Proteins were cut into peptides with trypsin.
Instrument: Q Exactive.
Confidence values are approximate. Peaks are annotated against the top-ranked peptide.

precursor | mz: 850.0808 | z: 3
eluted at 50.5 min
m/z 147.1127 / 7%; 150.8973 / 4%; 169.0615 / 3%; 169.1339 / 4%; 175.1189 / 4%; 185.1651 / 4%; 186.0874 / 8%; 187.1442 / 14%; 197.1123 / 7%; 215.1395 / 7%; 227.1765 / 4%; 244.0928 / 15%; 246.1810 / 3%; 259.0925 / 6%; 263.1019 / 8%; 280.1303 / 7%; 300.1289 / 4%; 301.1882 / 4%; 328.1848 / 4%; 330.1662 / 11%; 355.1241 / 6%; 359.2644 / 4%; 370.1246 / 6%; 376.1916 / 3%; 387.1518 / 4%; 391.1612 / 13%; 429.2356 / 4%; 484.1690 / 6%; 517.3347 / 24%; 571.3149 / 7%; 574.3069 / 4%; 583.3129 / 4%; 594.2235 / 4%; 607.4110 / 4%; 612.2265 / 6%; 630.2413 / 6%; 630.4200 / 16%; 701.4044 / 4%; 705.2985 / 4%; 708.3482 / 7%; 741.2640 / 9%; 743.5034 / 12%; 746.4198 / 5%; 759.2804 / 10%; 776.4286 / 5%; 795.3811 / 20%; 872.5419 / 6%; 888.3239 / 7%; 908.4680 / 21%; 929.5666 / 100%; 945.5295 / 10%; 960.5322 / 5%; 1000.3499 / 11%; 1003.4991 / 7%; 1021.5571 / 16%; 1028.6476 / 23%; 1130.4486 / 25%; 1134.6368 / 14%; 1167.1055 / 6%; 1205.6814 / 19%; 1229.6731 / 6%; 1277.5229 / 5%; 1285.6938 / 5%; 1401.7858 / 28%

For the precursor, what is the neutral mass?
2547.221 Da, which is the difference m/z − 1.00728 multiplied by 3.

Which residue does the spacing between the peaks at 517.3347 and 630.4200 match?
Spacing 113.0853 -> leucine or isoleucine (L/I), residue mass 113.0841.

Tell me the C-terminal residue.
Lysine, written K.

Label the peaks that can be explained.
| m/z | ion |
|---|---|
| 147.11 | y1 |
| 246.18 | y2 |
| 359.26 | y3 |
| 517.33 | y5 |
| 630.42 | y6 |
| 743.50 | y7 |
| 872.54 | y8 |
| 929.57 | y9 |
| 259.09 | b2 |
| 630.24 | b5 |
| 759.28 | b6 |
| 888.32 | b7 |
| 1130.45 | b9 |
| 1277.52 | b10 |
| 355.12 | b3-H2O |
| 484.17 | b4-H2O |
| 612.23 | b5-H2O |
| 741.26 | b6-H2O |
| 187.14 | internal TL-CO |
| 215.14 | internal TL |
| 227.18 | internal IL |
| 244.09 | internal EN |
| 263.10 | internal FD |
| 387.15 | internal EQE |
| 391.16 | internal FDQ |

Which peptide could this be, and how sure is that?
EENEQEEEIFDQVGEILGTLVK
Confidence: 99%

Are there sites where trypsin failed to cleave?
No site was missed.

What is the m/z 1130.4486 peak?
The signal at m/z 1130.4486 corresponds to b9, namely the first 9 residues (EENEQEEEI), charge 1+.

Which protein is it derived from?
Emb2734 (AXX17_At5g19740, A0A178UQ41), residues 849 to 870; the same sequence is also encoded elsewhere (other genes: 1).

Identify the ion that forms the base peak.
The peak at m/z 929.5666 comes from y9, that is, the last 9 residues (GEILGTLVK), charge 1+.